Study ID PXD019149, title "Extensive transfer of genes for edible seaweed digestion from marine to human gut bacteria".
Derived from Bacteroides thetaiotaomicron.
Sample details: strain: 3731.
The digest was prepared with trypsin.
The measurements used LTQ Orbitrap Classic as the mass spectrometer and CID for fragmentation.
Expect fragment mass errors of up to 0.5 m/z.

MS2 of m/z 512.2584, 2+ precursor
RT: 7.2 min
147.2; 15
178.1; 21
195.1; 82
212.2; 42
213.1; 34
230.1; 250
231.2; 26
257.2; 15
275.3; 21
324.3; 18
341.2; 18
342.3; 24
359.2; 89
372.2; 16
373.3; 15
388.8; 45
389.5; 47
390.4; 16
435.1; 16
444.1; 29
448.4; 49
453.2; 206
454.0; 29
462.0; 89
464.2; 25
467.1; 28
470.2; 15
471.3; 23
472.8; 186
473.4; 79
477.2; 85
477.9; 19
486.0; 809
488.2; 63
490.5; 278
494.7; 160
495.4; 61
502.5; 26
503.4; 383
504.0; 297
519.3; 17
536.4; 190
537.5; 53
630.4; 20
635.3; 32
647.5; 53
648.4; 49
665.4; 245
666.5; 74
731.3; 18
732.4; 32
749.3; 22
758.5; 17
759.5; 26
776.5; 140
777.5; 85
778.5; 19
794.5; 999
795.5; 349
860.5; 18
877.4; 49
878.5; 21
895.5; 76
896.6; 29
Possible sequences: {"TQEEFNKK": "99%"}
Chemical formula: C44H70N12O16
Calculated mass: 1022.5033 Da
Explained intensity: 52%
Bonds covered: 7 of 7
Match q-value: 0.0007
From protein: Membrane protein (BatF92_02180, A0A0P0F000)
Protein positions: 60-67
Measured neutral mass: 1022.502 Da
Stretches of unproven order: none
Labelled peaks:
- y1 +K, 147.2
- y2 +K, 275.3
- y4 +FN, 536.4
- y5 +E, 665.4
- y6 +E, 794.5
- y7++ +Q, 462.0
- b2 +TQ, 230.1
- b3 +E, 359.2
- b4 +E, 488.2
- b5 +F, 635.3
- b6 +N, 749.3
- b7 +K, 877.4
- y5-H2O, 647.5
- y6-H2O, 776.5
- b2-H2O, 212.2
- b3-H2O, 341.2
- b3-NH3, 342.3
- b4-NH3, 471.3
- b6-H2O, 731.3
- b6-NH3, 732.4
- precursor-H2O++, 503.4
- y4 13C, 537.5
- y5 13C, 666.5
- y6 13C, 795.5
- b7 13C, 878.5